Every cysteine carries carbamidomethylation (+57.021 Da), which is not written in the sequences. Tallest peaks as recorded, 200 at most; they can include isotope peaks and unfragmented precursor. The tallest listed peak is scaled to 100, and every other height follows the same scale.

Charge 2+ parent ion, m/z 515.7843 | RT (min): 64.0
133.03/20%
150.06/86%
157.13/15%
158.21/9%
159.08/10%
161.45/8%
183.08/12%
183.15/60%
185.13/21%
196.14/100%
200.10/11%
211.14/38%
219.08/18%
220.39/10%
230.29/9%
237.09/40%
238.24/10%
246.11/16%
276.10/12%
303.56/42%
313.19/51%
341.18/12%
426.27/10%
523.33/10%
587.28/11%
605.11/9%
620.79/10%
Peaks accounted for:
* 150.06 = y1 +M
* 237.09 = y2 +S
* 185.13 = b2 +IA
* 313.19 = b3 +Q
* 426.27 = b4 +L
* 523.33 = b5 +P
* 219.08 = y2-H2O
* 276.10 = y3-H2O
* 587.28 = y6-H2O
* 157.13 = a2
* 159.08 = internal TG
* 183.15 = internal LP-CO
* 200.10 = internal AQ
* 211.14 = internal LP
* 246.11 = internal TGS
Best hit: IAQLPLTGSM, probability 0.99
Modified residues: none; Calculated monoisotopic mass: 1029.5529 Da; Precursor error: +1.1 ppm; Intensity explained: 62%; Backbone bonds with an ion: 6 of 9; Measured neutral mass: 1029.554 Da; Termini: one end was not made by the enzyme

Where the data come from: The sample under study is from Equus caballus. The sample: material: dentin. The sample was digested using trypsin. Recorded on Q Exactive HF.